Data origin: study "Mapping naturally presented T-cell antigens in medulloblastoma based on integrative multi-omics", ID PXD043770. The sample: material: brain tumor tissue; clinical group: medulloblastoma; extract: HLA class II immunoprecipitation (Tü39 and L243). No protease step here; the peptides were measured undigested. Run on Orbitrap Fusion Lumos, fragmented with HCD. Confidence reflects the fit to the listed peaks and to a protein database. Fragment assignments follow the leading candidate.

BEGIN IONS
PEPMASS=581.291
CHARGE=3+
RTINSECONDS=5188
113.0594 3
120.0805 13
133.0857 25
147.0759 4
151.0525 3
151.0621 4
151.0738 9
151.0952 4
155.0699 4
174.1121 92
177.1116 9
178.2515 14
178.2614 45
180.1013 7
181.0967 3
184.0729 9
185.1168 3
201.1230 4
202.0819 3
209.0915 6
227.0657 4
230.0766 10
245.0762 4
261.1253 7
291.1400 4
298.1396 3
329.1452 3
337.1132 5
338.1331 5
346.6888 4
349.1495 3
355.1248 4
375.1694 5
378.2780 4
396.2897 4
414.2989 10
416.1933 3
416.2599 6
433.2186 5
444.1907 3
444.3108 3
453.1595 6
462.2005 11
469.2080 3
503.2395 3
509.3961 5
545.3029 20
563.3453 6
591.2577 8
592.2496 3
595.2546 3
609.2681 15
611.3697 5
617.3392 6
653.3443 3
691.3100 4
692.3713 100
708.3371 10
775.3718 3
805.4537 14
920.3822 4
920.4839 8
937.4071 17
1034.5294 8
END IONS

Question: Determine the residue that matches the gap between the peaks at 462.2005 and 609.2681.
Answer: Observed difference: 147.0676. Matching residue: phenylalanine (F). Residue mass: 147.0684.

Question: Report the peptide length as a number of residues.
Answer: It contains 15 residues.

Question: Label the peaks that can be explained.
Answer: y2 at 147.0759 | y4 at 416.2599 | y5 at 545.3029 | y6 at 692.3713 | y6++ at 346.6888 | y7 at 805.4537 | y8 at 920.4839 | y9 at 1034.5294 | b2 at 261.1253 | b3 at 375.1694 | b4 at 462.2005 | b5 at 609.2681 | b6 at 708.3371 | b8 at 937.4071 | b4-H2O at 444.1907 | b5-H2O at 591.2577 | b6-NH3 at 691.3100 | b8-NH3 at 920.3822 | internal-NS-H2O at 184.0729 | internal-NS at 202.0819 | internal-ND at 230.0766 | internal-VND at 329.1452 | internal-NSF at 349.1495 | internal-FER at 433.2186 | immonium F at 120.0805

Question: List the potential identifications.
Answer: IM(+15.99)NSFVNDIFERIAG
Certainty: confident

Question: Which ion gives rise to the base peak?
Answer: The peak at m/z 692.3713 is y6: the last 6 residues (FERIAG), charge 1+.

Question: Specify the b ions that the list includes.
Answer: b2, b3, b4, b5, b6 and b8.